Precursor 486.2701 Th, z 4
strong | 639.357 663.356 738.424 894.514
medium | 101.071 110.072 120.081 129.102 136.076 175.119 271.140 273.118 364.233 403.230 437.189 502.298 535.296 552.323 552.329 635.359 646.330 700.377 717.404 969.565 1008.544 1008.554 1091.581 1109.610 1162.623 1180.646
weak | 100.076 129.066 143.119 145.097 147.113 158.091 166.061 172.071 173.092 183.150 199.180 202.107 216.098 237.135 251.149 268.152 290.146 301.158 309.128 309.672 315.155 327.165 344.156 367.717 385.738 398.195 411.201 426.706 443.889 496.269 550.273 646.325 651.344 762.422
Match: IIHGNQVATNGVVHVIDR (prob. 99%)
Mods: none
Calculated mass: 1941.0544 Da
Matched intensity: 73%
Backbone bonds with an ion: 13 of 17
Neutral mass: 1941.051 Da
Order not shown by the fragments: I1-H3, G4-N5, G11-V12
Peak assignments:
imm(Q) 101.07
imm(H) 110.07
int AT-CO 145.10
y1-NH3 158.09
int GN 172.07
int AT 173.09
y1 175.12
a2 199.18
int TN 216.10
int VH 237.14
int IH 251.15
b5++ 268.15
int NGV 271.14
y2-NH3 273.12
y2 290.15
int HGN 309.13
int ATNG 344.16
b3 364.23
y3 403.23
int HGNQ 437.19
y9-NH3++ 496.27
y4 502.30
b5 535.30
a6 635.36
y5 639.36
b6-NH3 646.33
b6 663.36
y6 738.42
b7 762.42
y8 894.51
y9 1008.55
y10 1109.61
y11-H2O 1162.62
y11 1180.65

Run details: Species of origin: Danio rerio. Experimental condition: material: larval heads. Proteins were proteolysed with trypsin. The mass spectrometer was Q Exactive. The software merged each recognised isotope cluster into one peak at charge 1.